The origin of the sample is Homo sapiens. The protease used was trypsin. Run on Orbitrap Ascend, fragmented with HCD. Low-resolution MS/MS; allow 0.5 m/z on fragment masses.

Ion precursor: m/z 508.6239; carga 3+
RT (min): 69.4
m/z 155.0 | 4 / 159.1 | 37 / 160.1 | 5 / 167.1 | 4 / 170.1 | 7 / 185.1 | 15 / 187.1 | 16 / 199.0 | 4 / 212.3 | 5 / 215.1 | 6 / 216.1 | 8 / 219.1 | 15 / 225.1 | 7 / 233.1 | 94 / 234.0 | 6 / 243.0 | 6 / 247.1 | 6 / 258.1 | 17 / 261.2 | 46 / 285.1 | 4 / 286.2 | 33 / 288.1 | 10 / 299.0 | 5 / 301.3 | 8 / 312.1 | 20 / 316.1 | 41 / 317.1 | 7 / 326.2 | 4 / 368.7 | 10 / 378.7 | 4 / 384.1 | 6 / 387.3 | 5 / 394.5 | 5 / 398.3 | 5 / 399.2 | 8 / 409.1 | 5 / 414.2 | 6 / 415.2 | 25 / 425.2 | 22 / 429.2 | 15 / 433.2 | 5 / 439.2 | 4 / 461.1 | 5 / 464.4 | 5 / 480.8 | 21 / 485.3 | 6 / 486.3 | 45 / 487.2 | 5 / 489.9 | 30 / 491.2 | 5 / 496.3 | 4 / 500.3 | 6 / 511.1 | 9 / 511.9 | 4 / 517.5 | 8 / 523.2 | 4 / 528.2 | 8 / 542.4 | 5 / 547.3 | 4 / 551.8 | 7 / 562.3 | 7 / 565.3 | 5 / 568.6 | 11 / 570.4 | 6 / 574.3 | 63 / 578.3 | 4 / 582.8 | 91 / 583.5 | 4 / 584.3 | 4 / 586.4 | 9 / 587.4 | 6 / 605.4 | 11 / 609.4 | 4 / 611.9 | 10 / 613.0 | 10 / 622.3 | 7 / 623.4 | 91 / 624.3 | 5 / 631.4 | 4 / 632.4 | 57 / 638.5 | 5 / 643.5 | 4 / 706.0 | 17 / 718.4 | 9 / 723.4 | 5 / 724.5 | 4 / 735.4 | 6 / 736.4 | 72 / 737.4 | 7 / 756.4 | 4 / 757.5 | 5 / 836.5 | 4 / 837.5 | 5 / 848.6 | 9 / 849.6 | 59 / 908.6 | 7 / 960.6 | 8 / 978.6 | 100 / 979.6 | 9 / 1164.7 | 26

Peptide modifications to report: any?
Reportable modification: yes; a heavy SILAC label on R12.

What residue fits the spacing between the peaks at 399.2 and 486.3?
gap=87.1; residue=serine (S); residue mass=87.0

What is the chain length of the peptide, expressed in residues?
12 amino acid residues.

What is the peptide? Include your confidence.
LFVWEILHSTIR(+10) (0.99)

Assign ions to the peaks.
185.1 = y1, 399.2 = y3, 486.3 = y4, 623.4 = y5, 736.4 = y6, 368.7 = y6 2+, 849.6 = y7, 425.2 = y7 2+, 978.6 = y8, 489.9 = y8 2+, 1164.7 = y9, 582.8 = y9 2+, 632.4 = y10 2+, 706.0 = y11 2+, 261.2 = b2, 167.1 = y1-H2O, 718.4 = y6-H2O, 960.6 = y8-H2O, 480.8 = y8-H2O 2+, 511.1 = b8-H2O 2+, 233.1 = a2, 159.1 = imm(W), 487.2 = y4 isotope, 624.3 = y5 isotope, 737.4 = y6 isotope, 979.6 = y8 isotope

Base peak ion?
For m/z 978.6, the assignment is y8: the last 8 residues (EILHSTIR), charge 1+.

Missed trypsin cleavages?
Zero.